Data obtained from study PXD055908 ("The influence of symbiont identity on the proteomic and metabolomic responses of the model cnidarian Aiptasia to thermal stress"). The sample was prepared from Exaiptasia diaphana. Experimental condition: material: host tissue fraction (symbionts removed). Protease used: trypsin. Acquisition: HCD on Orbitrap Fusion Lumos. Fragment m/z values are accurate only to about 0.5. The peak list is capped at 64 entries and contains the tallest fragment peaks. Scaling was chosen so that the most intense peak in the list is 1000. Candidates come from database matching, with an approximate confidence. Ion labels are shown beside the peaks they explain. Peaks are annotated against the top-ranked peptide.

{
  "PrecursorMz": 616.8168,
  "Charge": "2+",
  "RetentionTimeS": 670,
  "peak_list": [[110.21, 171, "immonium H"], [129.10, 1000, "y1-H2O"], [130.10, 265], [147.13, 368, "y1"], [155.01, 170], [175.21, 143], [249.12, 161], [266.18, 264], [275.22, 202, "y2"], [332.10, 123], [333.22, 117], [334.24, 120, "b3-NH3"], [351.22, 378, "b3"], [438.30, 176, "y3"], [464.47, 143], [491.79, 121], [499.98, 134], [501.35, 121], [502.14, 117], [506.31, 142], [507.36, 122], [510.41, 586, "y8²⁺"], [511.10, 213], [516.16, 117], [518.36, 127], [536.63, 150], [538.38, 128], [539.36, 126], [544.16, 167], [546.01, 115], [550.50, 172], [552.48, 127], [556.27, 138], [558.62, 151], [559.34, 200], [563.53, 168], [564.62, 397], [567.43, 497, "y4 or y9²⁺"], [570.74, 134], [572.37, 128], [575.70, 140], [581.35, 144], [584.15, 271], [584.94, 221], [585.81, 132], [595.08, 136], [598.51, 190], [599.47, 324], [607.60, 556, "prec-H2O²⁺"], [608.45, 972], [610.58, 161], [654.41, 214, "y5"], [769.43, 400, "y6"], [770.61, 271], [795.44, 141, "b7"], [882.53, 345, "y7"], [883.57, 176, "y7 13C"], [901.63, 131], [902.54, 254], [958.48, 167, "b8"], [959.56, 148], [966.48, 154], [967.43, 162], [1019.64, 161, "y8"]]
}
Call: VNHIDSEYKK - near certain, 99%
Modified residues: none; Calculated mass: 1231.6197 Da; Explained intensity: 39%; Bonds covered: 7 of 9; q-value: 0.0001; Taxon: Exaiptasia diaphana; Measured neutral mass: 1231.619 Da